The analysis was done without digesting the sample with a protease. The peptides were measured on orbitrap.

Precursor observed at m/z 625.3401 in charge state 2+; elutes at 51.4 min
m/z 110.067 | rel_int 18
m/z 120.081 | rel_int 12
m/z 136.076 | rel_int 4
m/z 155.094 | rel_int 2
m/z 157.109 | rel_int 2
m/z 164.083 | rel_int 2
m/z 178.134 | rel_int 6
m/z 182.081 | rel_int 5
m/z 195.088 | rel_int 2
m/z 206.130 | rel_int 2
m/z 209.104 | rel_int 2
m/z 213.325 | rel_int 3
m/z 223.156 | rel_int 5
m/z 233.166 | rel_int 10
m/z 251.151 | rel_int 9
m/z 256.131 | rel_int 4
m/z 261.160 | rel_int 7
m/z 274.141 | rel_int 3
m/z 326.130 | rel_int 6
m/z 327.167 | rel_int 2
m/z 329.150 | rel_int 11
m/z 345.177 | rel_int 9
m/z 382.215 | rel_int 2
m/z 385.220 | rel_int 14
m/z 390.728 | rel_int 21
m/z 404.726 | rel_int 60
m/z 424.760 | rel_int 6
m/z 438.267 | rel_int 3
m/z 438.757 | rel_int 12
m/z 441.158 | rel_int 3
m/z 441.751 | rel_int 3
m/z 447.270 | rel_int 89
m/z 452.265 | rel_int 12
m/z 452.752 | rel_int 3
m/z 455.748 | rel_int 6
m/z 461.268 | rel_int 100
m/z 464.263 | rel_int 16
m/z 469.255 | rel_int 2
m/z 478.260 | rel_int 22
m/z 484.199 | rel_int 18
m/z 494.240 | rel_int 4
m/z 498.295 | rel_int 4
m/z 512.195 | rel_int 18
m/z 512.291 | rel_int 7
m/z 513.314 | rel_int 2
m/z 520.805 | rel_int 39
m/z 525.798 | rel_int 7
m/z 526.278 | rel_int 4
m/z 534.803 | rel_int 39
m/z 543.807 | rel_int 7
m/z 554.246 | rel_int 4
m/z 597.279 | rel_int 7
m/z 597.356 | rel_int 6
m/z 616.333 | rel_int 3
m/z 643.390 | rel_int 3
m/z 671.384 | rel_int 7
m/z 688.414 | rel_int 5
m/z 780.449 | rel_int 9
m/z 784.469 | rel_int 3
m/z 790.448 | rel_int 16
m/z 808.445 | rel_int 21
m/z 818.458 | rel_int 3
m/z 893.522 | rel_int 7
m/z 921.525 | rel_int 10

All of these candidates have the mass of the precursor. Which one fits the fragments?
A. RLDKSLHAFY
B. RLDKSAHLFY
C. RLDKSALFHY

Selected: B, RLDKSAHLFY.

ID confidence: very strong, 99%
Peak assignments:
120.081  F immonium
136.076  Y immonium
182.081  y1
209.104  int AH
223.156  int HL-CO
233.166  int LF-CO
251.151  int HL
261.160  int LF
329.150  y2
385.220  b3
404.726  b7²⁺
452.265  b8-H2O²⁺
452.752  b8-NH3²⁺
461.268  b8²⁺
469.255  int AHLF
513.314  b4
525.798  b9-H2O²⁺
534.803  b9²⁺
616.333  p-H2O²⁺
643.390  a6
671.384  b6
780.449  a7
808.445  b7
921.525  b8